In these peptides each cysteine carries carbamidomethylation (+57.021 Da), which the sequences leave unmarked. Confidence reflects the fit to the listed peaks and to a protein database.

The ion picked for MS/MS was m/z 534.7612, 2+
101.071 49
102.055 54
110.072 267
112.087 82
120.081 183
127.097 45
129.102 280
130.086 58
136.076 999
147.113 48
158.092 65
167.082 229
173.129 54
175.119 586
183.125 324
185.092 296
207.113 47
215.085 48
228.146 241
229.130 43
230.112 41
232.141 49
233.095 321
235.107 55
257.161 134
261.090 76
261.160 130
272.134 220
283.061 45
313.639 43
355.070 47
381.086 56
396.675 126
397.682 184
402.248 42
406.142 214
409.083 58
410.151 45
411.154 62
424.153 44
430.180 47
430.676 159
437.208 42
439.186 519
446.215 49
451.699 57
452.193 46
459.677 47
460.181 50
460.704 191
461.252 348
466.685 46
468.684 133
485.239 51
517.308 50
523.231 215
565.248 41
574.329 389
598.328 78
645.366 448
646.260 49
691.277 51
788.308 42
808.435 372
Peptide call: EMYALTQGR, almost certain, 99%
Formula: C45H73N13O15S
Precursor mass error: +0.8 ppm
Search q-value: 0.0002
From protein: Dihydroorotate dehydrogenase (quinone), mitochondrial (DHODH, Q02127)
Species: Homo sapiens
Observed mass: 1067.508 Da
Order not shown by the fragments: E1-M2, T6-Q7
Ion assignments: 136.076 -> imm(Y), 175.119 -> y1, 645.366 -> y6, 574.329 -> y5, 808.435 -> y7, 461.252 -> y4, 233.095 -> a2, 406.142 -> b3-H2O, 112.087 -> imm(R-NH3), 261.090 -> b2, 158.092 -> y1-NH3, 235.107 -> int. YA, 102.055 -> a1, 232.141 -> y2, 101.071 -> imm(Q), 207.113 -> int. YA-CO, 424.153 -> b3, 230.112 -> int. TQ

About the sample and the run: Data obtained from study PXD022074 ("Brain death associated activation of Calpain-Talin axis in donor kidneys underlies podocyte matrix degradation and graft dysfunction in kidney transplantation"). The biological material was derived from Homo sapiens. Conditions of this sample: run type: fraction series; material: kidney cortex biopsy, pooled; fraction: gel slice 15. Proteins were subjected to digestion with trypsin. Recorded on Q Exactive HF.